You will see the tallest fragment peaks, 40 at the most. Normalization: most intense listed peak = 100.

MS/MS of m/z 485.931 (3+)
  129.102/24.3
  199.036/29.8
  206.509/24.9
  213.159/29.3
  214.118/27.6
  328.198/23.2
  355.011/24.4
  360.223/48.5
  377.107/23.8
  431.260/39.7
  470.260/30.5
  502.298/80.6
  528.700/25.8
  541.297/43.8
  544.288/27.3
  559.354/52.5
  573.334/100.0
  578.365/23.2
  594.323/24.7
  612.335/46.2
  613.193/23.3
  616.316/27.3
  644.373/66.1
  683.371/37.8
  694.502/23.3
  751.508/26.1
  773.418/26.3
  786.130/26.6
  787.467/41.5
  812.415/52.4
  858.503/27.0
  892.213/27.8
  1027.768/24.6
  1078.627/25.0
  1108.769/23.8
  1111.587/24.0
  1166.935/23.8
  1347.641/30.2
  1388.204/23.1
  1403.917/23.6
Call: SPTALAAAEAAAAAAAK
Confidence: secure
PTMs: none | Elemental formula: C62H106N18O22 | Calculated monoisotopic mass: 1454.7729 Da | Share of listed intensity explained: 48% | Backbone bonds with an ion: 9 of 16 | Protein match: Starch synthase catalytic domain-containing protein (CHLRE_04g215150v5, A0A2K3DTR9) | Location: 168-184 | Residues whose order the peaks leave open: S1-L5, A14-K17
Ions assigned:
- y1-H2O, 129.102
- internal-AAA, 214.118
- y4, 360.223
- y5, 431.260
- b5, 470.260
- y6, 502.298
- b6, 541.297
- y7, 573.334
- b7-H2O, 594.323
- b7, 612.335
- y8, 644.373
- b8, 683.371
- y9, 773.418
- b9, 812.415

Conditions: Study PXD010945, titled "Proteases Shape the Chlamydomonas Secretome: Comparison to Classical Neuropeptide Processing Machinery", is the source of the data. The sample analysed here came from Chlamydomonas reinhardtii. Conditions of this sample: material: soluble secretome of mating gametes; extract: SDS-PAGE gel slice, tryptic digest. The peptides result from digestion with trypsin. Instrument for these spectra: Orbitrap Fusion.